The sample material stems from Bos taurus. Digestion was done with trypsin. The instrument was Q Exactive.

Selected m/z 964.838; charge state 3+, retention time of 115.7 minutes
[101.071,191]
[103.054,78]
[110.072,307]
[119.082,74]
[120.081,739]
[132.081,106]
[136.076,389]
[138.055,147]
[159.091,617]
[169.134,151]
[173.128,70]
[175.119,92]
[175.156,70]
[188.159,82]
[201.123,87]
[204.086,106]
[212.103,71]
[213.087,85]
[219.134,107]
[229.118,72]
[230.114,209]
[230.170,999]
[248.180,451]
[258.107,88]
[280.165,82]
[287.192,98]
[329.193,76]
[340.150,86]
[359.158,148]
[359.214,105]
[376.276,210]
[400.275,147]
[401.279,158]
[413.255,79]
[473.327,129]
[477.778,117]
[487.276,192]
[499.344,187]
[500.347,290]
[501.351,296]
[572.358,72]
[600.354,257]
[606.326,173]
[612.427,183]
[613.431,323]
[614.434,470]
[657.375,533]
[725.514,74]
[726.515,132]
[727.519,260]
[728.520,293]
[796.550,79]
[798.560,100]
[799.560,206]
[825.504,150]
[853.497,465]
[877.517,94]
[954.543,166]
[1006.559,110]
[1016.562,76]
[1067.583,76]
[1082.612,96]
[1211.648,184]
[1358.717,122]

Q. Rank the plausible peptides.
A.
- [TMT6plex]-EQLGPVTQEFWDNLEK[TMT6plex]ETASL (99%)

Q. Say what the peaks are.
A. 101.07 Imm-Q; 120.08 Imm-F; 159.09 Imm-W; 201.12 y2-18; 219.13 y2; 230.17 tag ion; 359.16 internal TQE; 359.21 b1; 487.28 b2; 572.36 a3; 600.35 b3; 657.38 b4; 825.50 a6; 853.50 b6; 877.52 y6; 954.54 b7; 1006.56 y7; 1082.61 b8; 1211.65 b9; 1358.72 b10

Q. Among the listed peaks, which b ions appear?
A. b1, b2, b3, b4, b6, b7, b8, b9 and b10.